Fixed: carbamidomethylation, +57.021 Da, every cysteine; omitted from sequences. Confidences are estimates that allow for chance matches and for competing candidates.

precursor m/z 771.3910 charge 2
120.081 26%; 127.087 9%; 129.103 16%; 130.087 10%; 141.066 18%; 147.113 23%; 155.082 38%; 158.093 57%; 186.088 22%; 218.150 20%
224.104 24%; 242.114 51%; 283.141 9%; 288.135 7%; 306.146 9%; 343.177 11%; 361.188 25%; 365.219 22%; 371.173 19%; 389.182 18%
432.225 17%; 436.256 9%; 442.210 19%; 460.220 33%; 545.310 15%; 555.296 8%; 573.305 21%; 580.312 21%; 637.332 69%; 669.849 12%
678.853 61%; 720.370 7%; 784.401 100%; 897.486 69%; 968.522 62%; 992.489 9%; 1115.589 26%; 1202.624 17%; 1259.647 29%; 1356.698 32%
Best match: NAPGSFALFGGSAFAK
Confidence: very strong
Not ruled out: none found
Modified residues: none
Mass error: +0.0 ppm
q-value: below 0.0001
Taxon: Gibberella zeae
Residues whose order the peaks leave open: N1-A2, G11-S12
Explained peaks: y1 (147.113), y2 (218.150), y3 (365.219), y4 (436.256), y6 (580.312), y7 (637.332), y8 (784.401), y9 (897.486), y10 (968.522), y11 (1115.589), y12 (1202.624), y13 (1259.647), y14 (1356.698), y14(2+) (678.853), b2 (186.088), b3 (283.141), y1-18 (129.103), y1-17 (130.087), y14-18(2+) (669.849), a2 (158.093), int(PG-28) (127.087), int(PG) (155.082), int(PGS-18) (224.104), int(PGS) (242.114), int(SFA-18) (288.135), int(SFA) (306.146), int(PGSF) (389.182), int(PGSFA) (460.220), int(PGSFAL) (573.305), Imm-F (120.081)

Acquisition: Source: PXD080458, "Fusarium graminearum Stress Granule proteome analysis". The biological source of the sample is Fusarium graminearum. Protein cleavage by trypsin. The experiment used Q Exactive as its mass spectrometer.